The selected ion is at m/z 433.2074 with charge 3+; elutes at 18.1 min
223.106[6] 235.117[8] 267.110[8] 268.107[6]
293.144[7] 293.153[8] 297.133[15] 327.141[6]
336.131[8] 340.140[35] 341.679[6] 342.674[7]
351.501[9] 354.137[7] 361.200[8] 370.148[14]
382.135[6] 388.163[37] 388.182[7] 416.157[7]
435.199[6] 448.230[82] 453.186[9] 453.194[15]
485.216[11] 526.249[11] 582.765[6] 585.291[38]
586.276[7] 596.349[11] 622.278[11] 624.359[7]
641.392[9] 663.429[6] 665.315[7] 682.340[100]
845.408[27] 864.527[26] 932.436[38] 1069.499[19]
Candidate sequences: {"VEHSYPHSWR": "almost certain"}
Modified residues: none
Elemental formula: C59H80N18O16
Calculated monoisotopic mass: 1296.6000 Da
Error: +0.3 ppm
Intensity explained: 63%
Backbone bonds with an ion: 7 of 9
From protein: Isoleucine--tRNA ligase (ileS, Q9AAA5)
Protein positions: 433-442
Residues the ladder does not order: V1-E2, W9-R10
Marked peaks: int. PH at 235.12 | int. EH at 267.11 | y4(2+) at 293.14 | y5(2+) at 341.68 | y2 at 361.20 | int. HSY at 388.16 | b4-H2O at 435.20 | y3 at 448.23 | int. HSYP at 485.22 | y8-H2O(2+) at 526.25 | y4 at 585.29 | y5-NH3 at 665.32 | y5 at 682.34 | y6 at 845.41 | y7 at 932.44 | y8 at 1069.50

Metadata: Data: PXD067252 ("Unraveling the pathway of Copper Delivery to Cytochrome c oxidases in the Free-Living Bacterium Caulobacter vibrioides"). Taxon: Caulobacter vibrioides NA1000. Protease for the digest: trypsin. The mass spectrometer was timsTOF Pro.